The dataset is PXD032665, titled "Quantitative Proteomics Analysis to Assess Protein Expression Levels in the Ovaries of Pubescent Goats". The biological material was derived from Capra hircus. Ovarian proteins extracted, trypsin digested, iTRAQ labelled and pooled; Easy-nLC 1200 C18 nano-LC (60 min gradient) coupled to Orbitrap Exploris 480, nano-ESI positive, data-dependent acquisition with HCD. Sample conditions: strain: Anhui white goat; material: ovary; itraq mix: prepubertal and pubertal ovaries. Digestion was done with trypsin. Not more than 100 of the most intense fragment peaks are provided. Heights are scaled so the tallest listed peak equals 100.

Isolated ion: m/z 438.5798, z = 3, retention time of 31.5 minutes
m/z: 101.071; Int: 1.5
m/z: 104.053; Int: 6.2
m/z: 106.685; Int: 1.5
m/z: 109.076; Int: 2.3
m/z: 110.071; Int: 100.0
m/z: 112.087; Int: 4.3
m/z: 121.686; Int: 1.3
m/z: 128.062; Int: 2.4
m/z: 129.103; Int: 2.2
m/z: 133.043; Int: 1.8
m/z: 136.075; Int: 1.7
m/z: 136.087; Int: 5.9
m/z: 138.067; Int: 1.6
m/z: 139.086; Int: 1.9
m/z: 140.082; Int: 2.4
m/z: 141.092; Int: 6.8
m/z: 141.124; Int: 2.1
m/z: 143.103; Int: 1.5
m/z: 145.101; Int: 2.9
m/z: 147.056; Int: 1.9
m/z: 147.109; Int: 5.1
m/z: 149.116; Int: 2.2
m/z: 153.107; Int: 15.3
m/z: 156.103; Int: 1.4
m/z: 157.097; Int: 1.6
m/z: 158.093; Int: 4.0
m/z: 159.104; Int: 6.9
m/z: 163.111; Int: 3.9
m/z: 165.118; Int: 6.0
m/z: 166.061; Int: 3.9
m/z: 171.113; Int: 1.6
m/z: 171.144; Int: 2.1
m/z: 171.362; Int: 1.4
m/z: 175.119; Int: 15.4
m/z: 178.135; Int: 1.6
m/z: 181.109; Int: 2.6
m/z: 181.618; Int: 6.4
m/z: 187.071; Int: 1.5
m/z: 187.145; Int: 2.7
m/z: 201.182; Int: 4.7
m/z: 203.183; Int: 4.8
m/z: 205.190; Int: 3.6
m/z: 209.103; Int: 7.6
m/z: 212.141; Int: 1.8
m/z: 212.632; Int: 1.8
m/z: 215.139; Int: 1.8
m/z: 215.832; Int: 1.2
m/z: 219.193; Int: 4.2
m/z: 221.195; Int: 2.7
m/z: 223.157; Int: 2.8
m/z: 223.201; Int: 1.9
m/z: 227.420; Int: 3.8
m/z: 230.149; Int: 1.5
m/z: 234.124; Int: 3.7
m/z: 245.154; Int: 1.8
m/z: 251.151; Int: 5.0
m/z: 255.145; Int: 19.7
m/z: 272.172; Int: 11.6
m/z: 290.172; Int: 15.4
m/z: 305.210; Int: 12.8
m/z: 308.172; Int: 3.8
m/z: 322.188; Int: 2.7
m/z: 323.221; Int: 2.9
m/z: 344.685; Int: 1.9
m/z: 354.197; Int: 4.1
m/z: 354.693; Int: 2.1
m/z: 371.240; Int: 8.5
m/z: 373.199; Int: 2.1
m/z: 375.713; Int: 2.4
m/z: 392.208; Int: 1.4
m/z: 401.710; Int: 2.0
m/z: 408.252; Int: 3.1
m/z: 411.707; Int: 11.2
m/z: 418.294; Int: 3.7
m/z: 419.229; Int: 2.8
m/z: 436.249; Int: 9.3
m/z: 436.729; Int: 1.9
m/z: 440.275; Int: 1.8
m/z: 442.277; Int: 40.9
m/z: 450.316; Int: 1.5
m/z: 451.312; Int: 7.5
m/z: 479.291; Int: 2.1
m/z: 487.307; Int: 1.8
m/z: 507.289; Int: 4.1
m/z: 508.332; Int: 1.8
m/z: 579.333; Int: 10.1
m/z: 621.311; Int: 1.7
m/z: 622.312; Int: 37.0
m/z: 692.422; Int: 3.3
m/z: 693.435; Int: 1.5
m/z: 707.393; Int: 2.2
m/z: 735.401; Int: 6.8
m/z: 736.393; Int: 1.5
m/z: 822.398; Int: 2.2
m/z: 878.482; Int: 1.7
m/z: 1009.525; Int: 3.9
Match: [iTRAQ8plex]-MADLHAVPR, very high
Modified residues: an iTRAQ 8-plex tag on the N-terminus
Formula: C50[13C]7H96N17[15N]O15S
Theoretical neutral mass: 1312.7228 Da
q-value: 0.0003
Neutral mass: 1312.718 Da
Fragment annotation: {"110.071": "H immonium", "442.277": "y4", "622.312": "b3", "255.145": "y2-NH3", "175.119": "y1", "290.172": "y5 2+", "305.210": "cleaved tag", "272.172": "y2", "579.333": "y5", "436.249": "b1", "371.240": "y3", "209.103": "internal-HA", "735.401": "b4", "104.053": "M immonium", "251.151": "internal-LH", "112.087": "R-NH3 immonium", "507.289": "b2", "158.093": "y1-NH3", "308.172": "internal-HAV", "692.422": "y6", "408.252": "a1", "223.157": "internal-LH-CO", "322.188": "internal-LHA", "181.109": "internal-HA-CO", "479.291": "a2", "436.729": "b5 2+", "878.482": "y8", "171.113": "internal-AV", "187.071": "internal-AD"}